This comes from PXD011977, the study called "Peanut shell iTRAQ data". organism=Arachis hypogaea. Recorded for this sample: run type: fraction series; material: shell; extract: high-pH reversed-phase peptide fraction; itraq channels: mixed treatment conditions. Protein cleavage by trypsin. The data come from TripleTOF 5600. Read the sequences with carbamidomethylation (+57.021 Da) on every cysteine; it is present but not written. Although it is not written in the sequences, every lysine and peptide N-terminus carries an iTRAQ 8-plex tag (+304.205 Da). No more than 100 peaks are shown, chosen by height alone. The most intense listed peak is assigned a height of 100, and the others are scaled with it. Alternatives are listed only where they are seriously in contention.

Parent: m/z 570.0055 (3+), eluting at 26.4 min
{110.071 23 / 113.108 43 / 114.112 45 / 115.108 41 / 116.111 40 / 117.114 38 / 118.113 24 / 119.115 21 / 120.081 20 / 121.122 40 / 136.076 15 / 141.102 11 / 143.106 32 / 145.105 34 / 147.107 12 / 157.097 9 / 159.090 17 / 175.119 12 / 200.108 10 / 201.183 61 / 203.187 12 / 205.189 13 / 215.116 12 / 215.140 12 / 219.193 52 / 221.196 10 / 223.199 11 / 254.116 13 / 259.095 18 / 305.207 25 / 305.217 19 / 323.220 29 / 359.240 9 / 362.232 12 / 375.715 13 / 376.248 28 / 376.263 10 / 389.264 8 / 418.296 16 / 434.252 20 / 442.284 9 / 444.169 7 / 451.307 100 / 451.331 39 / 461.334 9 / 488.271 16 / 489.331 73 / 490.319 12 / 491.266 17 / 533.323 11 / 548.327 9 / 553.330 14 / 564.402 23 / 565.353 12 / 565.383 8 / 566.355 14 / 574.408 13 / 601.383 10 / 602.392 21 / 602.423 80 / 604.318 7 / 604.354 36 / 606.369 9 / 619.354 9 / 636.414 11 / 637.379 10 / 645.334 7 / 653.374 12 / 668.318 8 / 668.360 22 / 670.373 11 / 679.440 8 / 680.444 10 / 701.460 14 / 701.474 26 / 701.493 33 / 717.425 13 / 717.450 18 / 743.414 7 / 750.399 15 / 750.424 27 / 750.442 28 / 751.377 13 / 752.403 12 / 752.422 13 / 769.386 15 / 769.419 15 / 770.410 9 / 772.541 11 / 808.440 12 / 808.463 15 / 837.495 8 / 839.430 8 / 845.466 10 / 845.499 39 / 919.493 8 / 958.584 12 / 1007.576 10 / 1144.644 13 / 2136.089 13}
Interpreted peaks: 451.307 -> y1, 564.402 -> y2, 679.440 -> y3, 808.463 -> y4, 1007.576 -> y6, 376.248 -> b1, 489.331 -> b2, 602.423 -> b3, 701.493 -> b4, 772.541 -> b5, 1144.644 -> b8, 919.493 -> y5-NH3, 461.334 -> a2, 574.408 -> a3, 444.169 -> int. AQED, 305.207 -> intact tag, 113.108 -> reporter ion, 114.112 -> reporter ion, 115.108 -> reporter ion, 116.111 -> reporter ion, 117.114 -> reporter ion, 118.113 -> reporter ion, 119.115 -> reporter ion, 121.122 -> reporter ion
Best match: ALLVAQEDIK
Confidence in the match: high
Precursor mass error: -26.0 ppm | Share of listed intensity explained: 38%
Probable second peptide in the scan: EGLLQLPSDK (3+, m/z 570.00): 604.354 -> b3, 653.374 -> y3, 717.450 -> b4, 750.424 -> y4, 845.499 -> b5, 958.584 -> b6